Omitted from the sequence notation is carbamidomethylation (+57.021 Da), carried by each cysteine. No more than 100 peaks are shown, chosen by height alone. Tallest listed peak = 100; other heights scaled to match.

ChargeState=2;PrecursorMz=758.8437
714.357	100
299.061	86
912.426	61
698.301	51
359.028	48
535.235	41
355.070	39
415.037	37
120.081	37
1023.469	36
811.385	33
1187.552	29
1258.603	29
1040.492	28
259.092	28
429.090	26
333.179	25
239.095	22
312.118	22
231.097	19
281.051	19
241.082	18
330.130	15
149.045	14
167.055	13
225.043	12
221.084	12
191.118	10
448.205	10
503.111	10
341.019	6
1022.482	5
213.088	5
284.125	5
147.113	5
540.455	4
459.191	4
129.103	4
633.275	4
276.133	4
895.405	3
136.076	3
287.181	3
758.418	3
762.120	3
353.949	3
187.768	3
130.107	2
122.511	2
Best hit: EEAFQTLYSDGEK
Conf.: almost certain
Other possibilities: none in contention
Theoretical neutral mass: 1515.6729 Da
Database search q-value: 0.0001
From protein: Spectrin beta chain, non-erythrocytic 1 isoform X1 (LOC113507246, A0A7E5WZP3)
Observed mass: 1515.673 Da
Fragment assignments: y8 (912.426), y6 (698.301), y5 (535.235), immonium F (120.081), y9-NH3 (1023.469), y7 (811.385), y10 (1187.552), y11 (1258.603), y9 (1040.492), b2 (259.092), y3 (333.179), b3-H2O (312.118), a2 (231.097), b2-H2O (241.082), b3 (330.130), y4 (448.205), y9-H2O (1022.482), y1 (147.113), b4-H2O (459.191), y1-H2O (129.103), FQ internal (276.133), y8-NH3 (895.405), immonium Y (136.076)

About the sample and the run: The study's record names Spodoptera frugiperda and Trichoplusia ni. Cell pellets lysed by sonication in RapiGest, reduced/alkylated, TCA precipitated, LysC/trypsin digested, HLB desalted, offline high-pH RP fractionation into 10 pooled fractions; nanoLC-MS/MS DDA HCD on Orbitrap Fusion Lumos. Recorded for this sample: strain: High Five; material: cells; extract: tryptic peptides, high pH reversed-phase prefractionated; method: MaxQuant Andromeda peak list, HCD FTMS. Proteins were subjected to digestion with trypsin. Fragments with a clear isotope pattern were recalculated as singly charged ions.